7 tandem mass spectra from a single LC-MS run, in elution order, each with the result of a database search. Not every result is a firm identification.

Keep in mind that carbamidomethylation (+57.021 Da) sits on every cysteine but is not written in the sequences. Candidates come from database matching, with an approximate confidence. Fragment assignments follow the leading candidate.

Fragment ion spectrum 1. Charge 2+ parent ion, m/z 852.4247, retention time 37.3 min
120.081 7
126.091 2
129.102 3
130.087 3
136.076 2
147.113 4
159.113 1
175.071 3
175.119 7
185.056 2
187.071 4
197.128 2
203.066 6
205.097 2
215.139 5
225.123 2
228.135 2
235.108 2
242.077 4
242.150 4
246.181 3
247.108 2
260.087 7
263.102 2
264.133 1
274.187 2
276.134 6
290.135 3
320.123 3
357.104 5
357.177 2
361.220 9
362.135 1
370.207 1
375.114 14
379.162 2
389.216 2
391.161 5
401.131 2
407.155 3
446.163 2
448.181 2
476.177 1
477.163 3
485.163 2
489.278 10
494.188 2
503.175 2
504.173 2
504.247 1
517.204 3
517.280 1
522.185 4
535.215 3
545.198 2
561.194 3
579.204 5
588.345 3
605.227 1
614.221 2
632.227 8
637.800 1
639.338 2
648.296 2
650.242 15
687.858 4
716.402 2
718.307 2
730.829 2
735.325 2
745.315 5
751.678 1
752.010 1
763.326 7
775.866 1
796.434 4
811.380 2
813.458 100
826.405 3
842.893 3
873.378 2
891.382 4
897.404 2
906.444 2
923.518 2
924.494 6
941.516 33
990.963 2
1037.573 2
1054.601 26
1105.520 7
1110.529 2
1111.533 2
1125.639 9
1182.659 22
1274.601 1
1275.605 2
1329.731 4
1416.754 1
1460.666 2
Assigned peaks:
ion	m/z
y1 +R	175.12
y2 +V	274.19
y3 +S	361.22
y4 +Q	489.28
y5 +V	588.35
y6 +Q	716.40
y7 +P	813.46
y8 +Q	941.52
y9 +L	1054.60
y10 +A	1125.64
y11 +G	1182.66
y12 +F	1329.73
b2 +DS	203.07
b3 +G	260.09
b4 +D	375.11
b5 +F	522.19
b6 +G	579.20
b7 +A	650.24
b8 +L	763.33
b9 +Q	891.38
y7-NH3	796.43
y8-NH3	924.49
y9-NH3	1037.57
b2-H2O	185.06
b3-H2O	242.08
b4-H2O	357.10
b5-H2O	504.17
b6-H2O	561.19
b7-H2O	632.23
b8-H2O	745.32
b9-H2O	873.38
a2	175.07
a5	494.19
a8	735.33
int FG	205.10
int QV	228.14
int DF-CO	235.11
int LQ	242.15
int DF	263.10
int FGA	276.13
int GDF	320.12
int GALQ	370.21
int FGAL	389.22
int DFGA	391.16
int SGDF	407.16
Imm-F	120.08
Putative peptide: DSGDFGALQPQVQSVR
Probability correct: 75%
Other contenders: none

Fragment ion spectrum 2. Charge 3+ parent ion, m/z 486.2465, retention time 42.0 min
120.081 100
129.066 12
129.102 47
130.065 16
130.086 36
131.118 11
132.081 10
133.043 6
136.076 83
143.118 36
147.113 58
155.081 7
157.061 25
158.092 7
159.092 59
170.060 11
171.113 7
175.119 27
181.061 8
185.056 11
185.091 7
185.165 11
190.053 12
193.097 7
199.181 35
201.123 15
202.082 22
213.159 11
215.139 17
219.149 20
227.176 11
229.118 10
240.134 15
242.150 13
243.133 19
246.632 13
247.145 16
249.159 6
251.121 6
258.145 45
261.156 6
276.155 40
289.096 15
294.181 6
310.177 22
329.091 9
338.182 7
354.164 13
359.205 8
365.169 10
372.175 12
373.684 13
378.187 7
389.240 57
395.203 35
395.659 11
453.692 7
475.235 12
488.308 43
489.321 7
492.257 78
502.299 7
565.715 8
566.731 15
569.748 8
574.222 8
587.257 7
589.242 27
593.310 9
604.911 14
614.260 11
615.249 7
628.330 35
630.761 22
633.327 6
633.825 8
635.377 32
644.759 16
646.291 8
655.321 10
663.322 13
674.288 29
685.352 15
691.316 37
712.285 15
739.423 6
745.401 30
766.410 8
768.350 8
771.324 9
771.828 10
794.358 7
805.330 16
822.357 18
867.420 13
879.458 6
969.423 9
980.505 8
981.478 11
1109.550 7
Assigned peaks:
ion	m/z
y1 +K	147.11
y2 +E	276.16
y3 +L	389.24
y4 +V	488.31
y5 +F	635.38
y6 +M	766.41
y10++	628.33
y11++ +N	685.35
b2 +SN	202.08
b6	691.32
b7 +M	822.36
b8 +F	969.42
y1-H2O	129.10
y1-NH3	130.09
y2-H2O	258.15
b2-NH3	185.06
b6-NH3	674.29
b7-NH3	805.33
a6	663.32
a7	794.36
int MFV	378.19
Imm-F	120.08
Putative peptide: SNFRGEMFVLEK
Probability correct: 99%
Other contenders: none

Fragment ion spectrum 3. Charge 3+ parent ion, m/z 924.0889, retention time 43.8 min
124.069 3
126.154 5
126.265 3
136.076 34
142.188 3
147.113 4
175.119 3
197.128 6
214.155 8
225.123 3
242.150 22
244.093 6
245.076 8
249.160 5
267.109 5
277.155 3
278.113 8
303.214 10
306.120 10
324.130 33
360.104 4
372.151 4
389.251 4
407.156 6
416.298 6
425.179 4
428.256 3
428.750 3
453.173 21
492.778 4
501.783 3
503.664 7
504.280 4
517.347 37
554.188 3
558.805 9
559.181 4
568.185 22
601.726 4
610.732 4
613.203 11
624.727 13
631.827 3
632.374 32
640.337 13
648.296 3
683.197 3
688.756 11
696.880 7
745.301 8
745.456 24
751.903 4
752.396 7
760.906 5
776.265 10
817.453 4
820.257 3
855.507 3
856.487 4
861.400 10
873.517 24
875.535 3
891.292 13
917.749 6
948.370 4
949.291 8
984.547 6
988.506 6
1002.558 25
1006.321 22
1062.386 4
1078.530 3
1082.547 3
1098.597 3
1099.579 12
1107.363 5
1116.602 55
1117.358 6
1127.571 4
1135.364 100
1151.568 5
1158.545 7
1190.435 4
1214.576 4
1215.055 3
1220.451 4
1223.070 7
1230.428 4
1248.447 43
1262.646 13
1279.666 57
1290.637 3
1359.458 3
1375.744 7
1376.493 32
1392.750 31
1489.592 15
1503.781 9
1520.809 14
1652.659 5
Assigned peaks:
ion	m/z
y1 +K	147.11
y2 +R	303.21
y3 +L	416.30
y4 +T	517.35
y5 +D	632.37
y6 +I	745.46
y7 +Q	873.52
y8 +E	1002.56
y8++	501.78
y9 +N	1116.60
y9++	558.81
y10 +Y	1279.67
y10++	640.34
y11 +L	1392.75
y11++	696.88
y12 +Q	1520.81
y12++	760.91
y13++ +I	817.45
y17++	1078.53
y18++ +C	1158.55
y19++ +E	1223.07
y20+++ +H	861.40
b3 +DAH	324.13
b4 +E	453.17
b5 +C	613.20
b6 +Y	776.27
b7 +D	891.29
b8 +D	1006.32
b8++	503.66
b9 +E	1135.36
b9++	568.19
b10 +I	1248.45
b10++	624.73
b11++ +Q	688.76
b12 +L	1489.59
b12++	745.30
b13 +Y	1652.66
b15++ +NE	948.37
y7-H2O	855.51
y7-NH3	856.49
y7-H2O++	428.26
y7-NH3++	428.75
y8-H2O	984.55
y8-H2O++	492.78
y9-H2O	1098.60
y9-NH3	1099.58
y10-NH3	1262.65
y10-NH3++	631.83
y12-NH3	1503.78
y12-H2O++	751.90
y12-NH3++	752.40
b3-H2O	306.12
b9-H2O	1117.36
b9-H2O++	559.18
b10-H2O	1230.43
a4	425.18
a9	1107.36
a10	1220.45
precursor-NH3+++	917.75
int IQ-CO	214.16
int IQ	242.15
int NE	244.09
int DE	245.08
int LY-CO	249.16
int HE	267.11
int LY	277.16
int YN	278.11
int DDE	360.10
int NEQ	372.15
int YNE	407.16
Imm-Y	136.08
Putative peptide: DAHECYDDEIQLYNEQIDTLRK via the M+2 peak
Probability correct: 99%
Other contenders: none

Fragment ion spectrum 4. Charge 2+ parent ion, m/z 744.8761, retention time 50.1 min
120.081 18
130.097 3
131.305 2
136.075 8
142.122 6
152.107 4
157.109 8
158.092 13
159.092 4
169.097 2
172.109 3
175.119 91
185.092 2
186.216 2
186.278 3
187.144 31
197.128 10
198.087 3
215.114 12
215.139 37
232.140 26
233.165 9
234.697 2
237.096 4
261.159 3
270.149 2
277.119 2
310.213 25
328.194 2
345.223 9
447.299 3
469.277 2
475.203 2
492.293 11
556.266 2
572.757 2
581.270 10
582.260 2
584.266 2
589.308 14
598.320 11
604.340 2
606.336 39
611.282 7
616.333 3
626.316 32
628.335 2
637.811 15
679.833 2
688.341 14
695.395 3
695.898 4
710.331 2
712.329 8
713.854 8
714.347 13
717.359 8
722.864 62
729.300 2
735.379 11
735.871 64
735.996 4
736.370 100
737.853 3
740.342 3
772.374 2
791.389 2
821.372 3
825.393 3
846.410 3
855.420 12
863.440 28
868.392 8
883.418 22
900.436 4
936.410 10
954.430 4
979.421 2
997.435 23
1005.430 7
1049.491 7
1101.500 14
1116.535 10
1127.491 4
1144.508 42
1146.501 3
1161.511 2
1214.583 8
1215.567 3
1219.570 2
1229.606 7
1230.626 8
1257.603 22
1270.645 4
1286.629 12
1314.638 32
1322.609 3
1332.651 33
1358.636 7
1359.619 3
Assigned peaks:
ion	m/z
y1 +R	175.12
y2 +G	232.14
y3 +L	345.22
y4 +F	492.29
y5 +N	606.34
y6 +E	735.38
y7 +Q	863.44
y9++ +FE[Cation:Na]	581.27
y10++ +I	637.81
y11++ +T	688.34
b2 +LT	215.14
b5 +IFE[Cation:Na]	626.32
b7 +QE	883.42
b10 +NFL	1257.60
b11 +G	1314.64
y1-H2O	157.11
y1-NH3	158.09
y2-NH3	215.11
y3-NH3	328.19
y5-NH3	589.31
y7-NH3	846.41
y8-NH3	997.44
y9-NH3++	572.76
y11-NH3	1358.64
b2-H2O	197.13
b3-H2O	310.21
a2	187.14
a5	598.32
a7	855.42
precursor-H2O++	735.87
precursor-NH3++	736.37
int IF-CO	233.17
int IF	261.16
Imm-F	120.08
Putative peptide: LTIFEQENFLGR plus a sodium ion in place of a proton (+21.982 Da), site not determined
Probability correct: 90%
Other contenders: none

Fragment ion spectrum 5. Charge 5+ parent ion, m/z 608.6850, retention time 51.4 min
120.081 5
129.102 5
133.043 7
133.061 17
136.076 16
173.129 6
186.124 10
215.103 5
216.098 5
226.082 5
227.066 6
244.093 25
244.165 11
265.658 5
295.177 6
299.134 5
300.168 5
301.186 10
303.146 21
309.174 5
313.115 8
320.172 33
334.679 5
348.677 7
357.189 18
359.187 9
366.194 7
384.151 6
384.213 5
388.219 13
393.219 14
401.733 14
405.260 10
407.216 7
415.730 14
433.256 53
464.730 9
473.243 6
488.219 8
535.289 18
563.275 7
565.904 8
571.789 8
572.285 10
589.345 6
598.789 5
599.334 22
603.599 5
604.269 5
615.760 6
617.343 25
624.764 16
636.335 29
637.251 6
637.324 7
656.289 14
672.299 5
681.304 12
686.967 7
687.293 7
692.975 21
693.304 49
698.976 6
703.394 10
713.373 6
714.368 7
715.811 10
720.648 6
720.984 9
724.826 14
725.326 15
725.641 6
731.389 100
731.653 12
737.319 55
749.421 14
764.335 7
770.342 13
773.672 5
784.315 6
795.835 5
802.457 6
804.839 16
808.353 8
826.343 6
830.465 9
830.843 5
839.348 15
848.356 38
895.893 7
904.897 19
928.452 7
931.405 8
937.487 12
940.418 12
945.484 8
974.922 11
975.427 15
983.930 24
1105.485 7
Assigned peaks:
ion	m/z
y2 +PK	244.17
y3 +G	301.19
y4 +S	388.22
y5 +F	535.29
y6 +T	636.34
y7 +L	749.42
y9 +GM	937.49
y12++ +SAD[Cation:K]	624.76
y13++ +L	681.30
y14++ +S	724.83
y15++ +C	804.84
y16++ +S	848.36
y17++ +L	904.90
y18++ +A	940.42
y19++ +S	983.93
y21++ +DQ	1105.49
b2 +YR	320.17
b3 +L	433.26
b4++ +P	265.66
b5 +S	617.34
b5++	309.17
b6 +N	731.39
b6++	366.19
b7 +V	830.47
b7++	415.73
b8 +D	945.48
b8++	473.24
y1-H2O	129.10
y12-H2O++	615.76
y13-H2O++	672.30
y14-H2O++	715.81
y15-H2O++	795.84
y16-H2O++	839.35
y17-H2O++	895.89
y18-H2O++	931.41
y19-H2O++	974.92
y19-NH3++	975.43
b2-NH3	303.15
b5-H2O	599.33
b5-H2O++	300.17
b6-H2O	713.37
b6-NH3	714.37
b6-H2O++	357.19
b7-NH3++	407.22
b8-NH3	928.45
b8-NH3++	464.73
b10-H2O++	571.79
b10-NH3++	572.29
a3	405.26
a5	589.35
a7	802.46
int VD	215.10
int QS	216.10
int DQ	244.09
int PSN	299.13
Imm-F	120.08
Imm-C(cam)	133.04
Imm-Y	136.08
y14++ iso1	725.33
Putative peptide: YRLPSNVDQSALSCSLSADGMLTFSGPK with a potassium ion in place of a proton (+37.956 Da) (unlocalised)
Probability correct: 90%
Other contenders: none

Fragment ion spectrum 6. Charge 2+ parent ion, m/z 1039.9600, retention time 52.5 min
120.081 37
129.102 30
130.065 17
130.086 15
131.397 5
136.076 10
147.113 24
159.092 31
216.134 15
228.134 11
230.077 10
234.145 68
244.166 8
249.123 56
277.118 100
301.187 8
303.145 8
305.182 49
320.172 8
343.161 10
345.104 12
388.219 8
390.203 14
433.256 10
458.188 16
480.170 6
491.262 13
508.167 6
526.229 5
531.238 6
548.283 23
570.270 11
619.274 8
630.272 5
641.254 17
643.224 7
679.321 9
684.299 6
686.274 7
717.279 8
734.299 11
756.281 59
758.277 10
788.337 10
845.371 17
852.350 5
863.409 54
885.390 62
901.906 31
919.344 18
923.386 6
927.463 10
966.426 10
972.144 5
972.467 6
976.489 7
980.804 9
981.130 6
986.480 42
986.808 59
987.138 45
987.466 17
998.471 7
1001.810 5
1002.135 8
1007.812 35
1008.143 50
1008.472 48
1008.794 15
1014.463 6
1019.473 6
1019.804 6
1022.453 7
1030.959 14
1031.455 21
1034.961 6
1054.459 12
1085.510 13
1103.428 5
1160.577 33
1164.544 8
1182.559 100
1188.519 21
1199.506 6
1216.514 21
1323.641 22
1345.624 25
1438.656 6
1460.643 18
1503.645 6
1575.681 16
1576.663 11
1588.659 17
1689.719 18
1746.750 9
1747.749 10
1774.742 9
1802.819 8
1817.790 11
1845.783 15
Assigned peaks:
ion	m/z
y1 +K	147.11
y2 +S	234.15
y3 +A	305.18
y4 +W	491.26
y5 +G	548.28
y6 +M	679.32
y8 +PS	863.41
y9 +L	976.49
y11 +PS	1160.58
y12 +Y	1323.64
y13 +D[Cation:Na]	1460.64
y14 +D	1575.68
y14++	788.34
y15 +N	1689.72
y15++	845.37
y16 +L	1802.82
y16++	901.91
y17++ +E	966.43
b2 +FE	277.12
b3 +L	390.20
b5 +ND	619.27
b6 +D[Cation:Na]	756.28
b7 +Y	919.34
b9 +PS	1103.43
b10 +L	1216.51
b14	1588.66
b15 +W	1774.74
b16 +A	1845.78
y1-H2O	129.10
y1-NH3	130.09
y2-H2O	216.13
a2	249.12
a10	1188.52
a15	1746.75
a16	1817.79
precursor-H2O++	1030.96
precursor-NH3++	1031.46
int LN	228.13
int ND	230.08
int LND	343.16
int LNDD[Cation:Na]	480.17
int PSMGWA	630.27
Imm-F	120.08
Imm-Y	136.08
Imm-W	159.09
a15 iso1	1747.75
Putative peptide: FELNDDYPSLPSMGWASK with a sodium ion in place of a proton (+21.982 Da) (unlocalised)
Probability correct: 90%
Other contenders: none

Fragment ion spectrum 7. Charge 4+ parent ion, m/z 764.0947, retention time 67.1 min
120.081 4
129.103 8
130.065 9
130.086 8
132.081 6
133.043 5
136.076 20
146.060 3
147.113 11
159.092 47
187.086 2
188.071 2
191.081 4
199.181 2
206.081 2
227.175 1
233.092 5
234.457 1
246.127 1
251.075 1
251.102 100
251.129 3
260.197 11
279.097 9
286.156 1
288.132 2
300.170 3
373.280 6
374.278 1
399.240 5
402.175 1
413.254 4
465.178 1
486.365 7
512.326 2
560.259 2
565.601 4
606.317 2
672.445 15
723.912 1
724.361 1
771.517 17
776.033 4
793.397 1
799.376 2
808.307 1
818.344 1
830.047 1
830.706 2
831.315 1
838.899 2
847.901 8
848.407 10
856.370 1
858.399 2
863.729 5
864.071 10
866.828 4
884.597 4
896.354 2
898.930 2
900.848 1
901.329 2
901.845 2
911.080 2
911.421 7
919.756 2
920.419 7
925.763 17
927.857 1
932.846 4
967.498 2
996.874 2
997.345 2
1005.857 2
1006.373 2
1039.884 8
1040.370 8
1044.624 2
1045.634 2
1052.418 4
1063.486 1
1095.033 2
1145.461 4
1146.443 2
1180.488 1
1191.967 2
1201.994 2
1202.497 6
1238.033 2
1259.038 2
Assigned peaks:
ion	m/z
y1 +K	147.11
y2 +L	260.20
y3 +L	373.28
y4 +L	486.37
y5 +W	672.45
y6 +V	771.52
y7 +I	884.60
y8 +C	1044.62
y9++ +E[Cation:Ca]	606.32
y12++ +PCE	799.38
y13++ +P	847.90
y20+++	830.05
y21+++ +T	863.73
y22+++ +W	925.76
b2 +DY	279.10
b3 +W	465.18
y1-H2O	129.10
y1-NH3	130.09
y13-H2O++	838.90
a2	251.10
int LL-CO	199.18
int LL	227.18
int VW	286.16
int WT	288.13
int WL	300.17
int IVW	399.24
int TYH	402.18
int WLL	413.25
int IVWL	512.33
Imm-F	120.08
Imm-C(cam)	133.04
Imm-Y	136.08
Imm-W	159.09
y13++ iso1	848.41
y21+++ iso1	864.07
y8 iso1	1045.63
Putative peptide: DYWTYHGSFTTPPCEECIVWLLLK with a calcium ion in place of two protons (+37.947 Da) (unlocalised)
Probability correct: 90%
Other contenders: none

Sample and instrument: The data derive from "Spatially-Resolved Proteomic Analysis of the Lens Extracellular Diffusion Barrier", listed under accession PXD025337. Taxon: Bos taurus. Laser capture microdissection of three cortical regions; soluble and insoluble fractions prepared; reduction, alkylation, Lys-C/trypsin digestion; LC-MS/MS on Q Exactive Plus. Experimental condition: material: lens cortex (laser capture microdissected). Proteins were proteolysed with trypsin. The measurements used Q Exactive Plus as the mass spectrometer and HCD for fragmentation.